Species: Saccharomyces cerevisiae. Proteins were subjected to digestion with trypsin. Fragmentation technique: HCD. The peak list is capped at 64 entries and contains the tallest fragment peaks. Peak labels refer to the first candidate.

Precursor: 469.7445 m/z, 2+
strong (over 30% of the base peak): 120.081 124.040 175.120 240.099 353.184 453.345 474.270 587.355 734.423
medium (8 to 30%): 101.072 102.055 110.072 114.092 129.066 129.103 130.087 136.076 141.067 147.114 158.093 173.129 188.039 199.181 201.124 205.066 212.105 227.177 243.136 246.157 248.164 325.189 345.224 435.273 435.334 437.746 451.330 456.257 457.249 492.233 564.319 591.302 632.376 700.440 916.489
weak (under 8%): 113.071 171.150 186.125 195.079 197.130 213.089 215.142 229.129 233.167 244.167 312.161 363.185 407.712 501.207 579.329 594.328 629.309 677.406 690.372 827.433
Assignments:
- 175.120: y1 +R
- 435.273: y3 +FL
- 564.319: y4 +E
- 677.406: y5 +L
- 734.423: y6 +G
- 205.066: b2 +GM[Oxidation]
- 158.093: y1-NH3
- 141.067: b2-CH4SO
- 437.746: prec-CH4SO²⁺
- 102.055: imm E
- 120.081: imm F
Suggested sequence: GM[Oxidation]GLEFLR
P(correct): 0.99
Modifications: oxidation on M2
Monoisotopic mass: 937.4691 Da
Explained intensity: 21%
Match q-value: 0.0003
Protein: GTPase MTG2, mitochondrial (MTG2, P38860)
Neutral mass: 937.474 Da
Stretches of unproven order: G1-M2, F6-L7